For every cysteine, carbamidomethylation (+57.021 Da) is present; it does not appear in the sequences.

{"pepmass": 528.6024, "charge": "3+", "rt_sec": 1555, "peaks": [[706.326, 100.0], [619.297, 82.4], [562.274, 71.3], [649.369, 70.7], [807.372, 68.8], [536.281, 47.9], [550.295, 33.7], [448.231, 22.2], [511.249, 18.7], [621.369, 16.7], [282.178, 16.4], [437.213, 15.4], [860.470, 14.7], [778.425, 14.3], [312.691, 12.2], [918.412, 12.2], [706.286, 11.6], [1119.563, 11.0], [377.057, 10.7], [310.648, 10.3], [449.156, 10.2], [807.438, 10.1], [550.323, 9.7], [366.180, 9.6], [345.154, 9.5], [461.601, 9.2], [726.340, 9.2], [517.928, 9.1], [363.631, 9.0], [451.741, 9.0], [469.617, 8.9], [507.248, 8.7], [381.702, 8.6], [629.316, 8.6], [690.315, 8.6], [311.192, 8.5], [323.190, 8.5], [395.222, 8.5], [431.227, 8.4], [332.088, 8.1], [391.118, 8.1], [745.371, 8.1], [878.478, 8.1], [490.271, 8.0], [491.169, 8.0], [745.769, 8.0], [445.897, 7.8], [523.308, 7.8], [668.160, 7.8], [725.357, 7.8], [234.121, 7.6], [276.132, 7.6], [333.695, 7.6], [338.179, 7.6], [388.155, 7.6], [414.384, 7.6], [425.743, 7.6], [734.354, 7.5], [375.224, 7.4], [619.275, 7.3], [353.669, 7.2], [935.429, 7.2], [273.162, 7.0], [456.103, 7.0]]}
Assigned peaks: 448.231 y3; 562.274 y4; 619.297 y5; 706.326 y6; 353.669 y6 2+; 807.372 y7; 935.429 y8; 1119.563 y10; 536.281 b5; 649.369 b6; 878.478 b8; 345.154 y6-NH3 2+; 918.412 y8-NH3; 734.354 y13-NH3 2+; 860.470 b8-H2O; 431.227 b8-NH3 2+; 621.369 a6; 437.213 internal DLHA
Candidates, best first:
1) VDLHAIQTSGNCIR - 0.99
Modifications: only the fixed ones | Formula: C65H110N22O22S | Theoretical neutral mass: 1582.7886 Da | Error: -2.0 ppm | Explained intensity: 57% | Cleavages seen: 8 of 13 | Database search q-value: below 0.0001 | Protein's organism: Caulobacter vibrioides | Precursor neutral mass: 1582.785 Da

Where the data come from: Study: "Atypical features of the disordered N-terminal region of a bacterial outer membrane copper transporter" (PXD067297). The sample was sourced from Caulobacter vibrioides NA1000. The peptides come from proteins digested with trypsin. Recorded on timsTOF Pro.